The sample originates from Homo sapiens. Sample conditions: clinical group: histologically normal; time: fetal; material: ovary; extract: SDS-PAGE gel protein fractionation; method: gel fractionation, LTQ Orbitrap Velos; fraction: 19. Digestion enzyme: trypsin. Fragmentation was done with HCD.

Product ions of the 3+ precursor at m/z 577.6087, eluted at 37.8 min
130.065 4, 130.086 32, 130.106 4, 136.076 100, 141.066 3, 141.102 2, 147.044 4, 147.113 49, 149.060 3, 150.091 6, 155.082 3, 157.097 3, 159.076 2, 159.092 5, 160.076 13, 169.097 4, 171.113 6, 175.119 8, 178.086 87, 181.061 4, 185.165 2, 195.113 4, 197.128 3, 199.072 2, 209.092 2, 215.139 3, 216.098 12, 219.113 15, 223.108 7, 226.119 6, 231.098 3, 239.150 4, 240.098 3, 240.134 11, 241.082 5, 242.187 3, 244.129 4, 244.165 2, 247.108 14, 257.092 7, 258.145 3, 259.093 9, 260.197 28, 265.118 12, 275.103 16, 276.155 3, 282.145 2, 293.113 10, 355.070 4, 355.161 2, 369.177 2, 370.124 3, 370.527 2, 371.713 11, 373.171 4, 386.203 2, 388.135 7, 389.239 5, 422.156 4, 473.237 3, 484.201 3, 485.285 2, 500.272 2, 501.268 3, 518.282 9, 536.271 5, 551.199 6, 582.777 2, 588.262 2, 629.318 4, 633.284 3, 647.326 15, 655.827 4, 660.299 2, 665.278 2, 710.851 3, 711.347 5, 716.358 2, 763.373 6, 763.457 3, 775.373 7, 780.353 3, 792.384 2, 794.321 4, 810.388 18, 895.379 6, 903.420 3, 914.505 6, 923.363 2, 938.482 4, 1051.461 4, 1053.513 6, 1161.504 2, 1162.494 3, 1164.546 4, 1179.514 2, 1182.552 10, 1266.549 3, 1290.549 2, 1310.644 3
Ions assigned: 136.08: immonium Y, 178.09: a1, 147.11: y1, 130.09: y1-NH3, 260.20: y2, 810.39: y6, 275.10: b2-H2O, 647.33: y5, 265.12: a2, 216.10: internal SQ, 240.13: internal KE-H2O, 1182.55: y9, 293.11: b2, 518.28: y4, 259.09: internal EE, 388.14: internal EEE, 551.20: internal YEEE, 1053.51: y8, 763.37: y12++, 241.08: internal EE-H2O, 389.24: y3, 711.35: y11-NH3++, 938.48: y7, 655.83: y10++, 244.13: internal DK, 373.17: internal KED, 422.16: internal YEE, 629.32: y5-H2O, 1164.55: y9-H2O, 242.19: y2-H2O, 710.85: y11-H2O++, 1310.64: y10, 258.15: internal KE, 370.12: internal EEE-H2O, 903.42: b7-H2O, 231.10: internal EE-CO, 501.27: internal KEDK, 473.24: internal SQKE, 660.30: b5-H2O, 355.16: internal KED-H2O, 582.78: y9-H2O++, 386.20: internal QKE, 500.27: y4-H2O, 792.38: y6-H2O
Assignment: (+42.01)-YSQKEDKYEEEIK
Estimated probability: 99%
Monoisotopic mass: 1729.8047 Da; Bond coverage: 12 of 12; From protein: Tropomyosin alpha-3 chain (TPM3, P06753); Protein's organism: Homo sapiens; Precursor neutral mass: 1729.804 Da; Order not fixed by the main ion series: none